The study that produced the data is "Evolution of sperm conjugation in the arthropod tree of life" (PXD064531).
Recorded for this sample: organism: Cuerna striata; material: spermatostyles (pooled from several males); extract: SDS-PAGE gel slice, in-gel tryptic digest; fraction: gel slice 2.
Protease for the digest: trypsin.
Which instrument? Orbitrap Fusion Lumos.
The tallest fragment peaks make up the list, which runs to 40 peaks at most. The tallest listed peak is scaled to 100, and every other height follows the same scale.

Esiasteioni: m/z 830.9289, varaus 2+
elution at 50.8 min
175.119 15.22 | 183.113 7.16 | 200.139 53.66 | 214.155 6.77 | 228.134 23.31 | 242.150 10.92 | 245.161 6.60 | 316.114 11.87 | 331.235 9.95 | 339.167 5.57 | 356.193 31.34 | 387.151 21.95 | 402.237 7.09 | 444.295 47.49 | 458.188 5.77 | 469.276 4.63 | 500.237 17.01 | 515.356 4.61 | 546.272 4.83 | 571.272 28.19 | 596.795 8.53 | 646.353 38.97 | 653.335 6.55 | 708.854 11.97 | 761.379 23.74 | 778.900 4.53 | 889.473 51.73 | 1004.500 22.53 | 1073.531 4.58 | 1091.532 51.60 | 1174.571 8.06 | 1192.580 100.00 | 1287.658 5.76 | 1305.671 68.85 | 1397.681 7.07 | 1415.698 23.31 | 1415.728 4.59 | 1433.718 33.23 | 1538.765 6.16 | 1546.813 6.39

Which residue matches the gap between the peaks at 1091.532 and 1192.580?
With a residue mass of 101.048, threonine (T) matches the gap of 101.048.

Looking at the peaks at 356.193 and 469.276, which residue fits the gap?
Delta = 113.083; match: leucine or isoleucine (L/I) (residue mass 113.084).

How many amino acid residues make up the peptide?
15 residues long.

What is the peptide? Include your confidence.
NIQLTSDKDSDAVVR
Probability correct: 0.99

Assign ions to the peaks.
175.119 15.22 y(1) | 183.113 7.16 unassigned | 200.139 53.66 a(2) | 214.155 6.77 internal IQ-CO | 228.134 23.31 b(2) | 242.150 10.92 internal IQ | 245.161 6.60 unassigned | 316.114 11.87 unassigned | 331.235 9.95 unassigned | 339.167 5.57 b(3)-NH3 | 356.193 31.34 b(3) | 387.151 21.95 unassigned | 402.237 7.09 unassigned | 444.295 47.49 y(4) | 458.188 5.77 unassigned | 469.276 4.63 b(4) | 500.237 17.01 unassigned | 515.356 4.61 unassigned | 546.272 4.83 y(10) 2+ | 571.272 28.19 unassigned | 596.795 8.53 y(11) 2+ | 646.353 38.97 y(6) | 653.335 6.55 y(12) 2+ | 708.854 11.97 y(13)-NH3 2+ | 761.379 23.74 y(7) | 778.900 4.53 unassigned | 889.473 51.73 y(8) | 1004.500 22.53 y(9) | 1073.531 4.58 y(10)-H2O | 1091.532 51.60 y(10) | 1174.571 8.06 y(11)-H2O | 1192.580 100.00 y(11) | 1287.658 5.76 y(12)-H2O | 1305.671 68.85 y(12) | 1397.681 7.07 unassigned | 1415.698 23.31 unassigned | 1415.728 4.59 unassigned | 1433.718 33.23 y(13) | 1538.765 6.16 unassigned | 1546.813 6.39 y(14)

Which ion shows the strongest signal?
The ion y(11) gives the peak at m/z 1192.580; it corresponds to the last 11 residues (TSDKDSDAVVR), charge 1+.

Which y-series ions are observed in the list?
y1, y4, y6, y7, y8, y9, y10, y11, y12, y13 and y14.